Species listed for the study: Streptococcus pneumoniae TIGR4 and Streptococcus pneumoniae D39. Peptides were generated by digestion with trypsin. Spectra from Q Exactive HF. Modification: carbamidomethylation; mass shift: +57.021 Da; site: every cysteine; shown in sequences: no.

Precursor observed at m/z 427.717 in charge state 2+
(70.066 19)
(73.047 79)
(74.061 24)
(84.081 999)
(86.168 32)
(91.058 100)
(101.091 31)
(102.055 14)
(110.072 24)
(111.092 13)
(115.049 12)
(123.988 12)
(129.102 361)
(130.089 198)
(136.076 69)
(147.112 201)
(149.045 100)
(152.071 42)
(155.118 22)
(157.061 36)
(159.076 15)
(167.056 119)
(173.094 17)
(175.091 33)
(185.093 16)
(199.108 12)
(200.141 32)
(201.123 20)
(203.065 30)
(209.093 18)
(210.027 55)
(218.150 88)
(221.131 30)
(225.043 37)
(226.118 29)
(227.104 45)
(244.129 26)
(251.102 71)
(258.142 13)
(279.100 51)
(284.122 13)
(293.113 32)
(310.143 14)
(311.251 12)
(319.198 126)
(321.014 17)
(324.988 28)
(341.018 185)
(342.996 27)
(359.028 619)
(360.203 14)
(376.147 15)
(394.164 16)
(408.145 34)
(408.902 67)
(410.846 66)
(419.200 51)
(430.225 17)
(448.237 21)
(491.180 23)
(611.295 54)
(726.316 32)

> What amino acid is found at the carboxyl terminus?
Lysine, written K.

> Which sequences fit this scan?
{"KDYETAK": "high, 99%"}

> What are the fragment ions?
147.11	y1
218.15	y2
319.20	y3
448.24	y4
611.30	y5
244.13	b2
129.10	y1-H2O
130.09	y1-NH3
200.14	y2-H2O
201.12	y2-NH3
430.23	y4-H2O
226.12	b2-H2O
227.10	b2-NH3
310.14	b5-H2O^2
419.20	prec-NH3^2
74.06	imm. T
84.08	imm. K-NH3
102.06	imm. E
136.08	imm. Y

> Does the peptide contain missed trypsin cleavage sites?
Number missed: 1, directly after K1.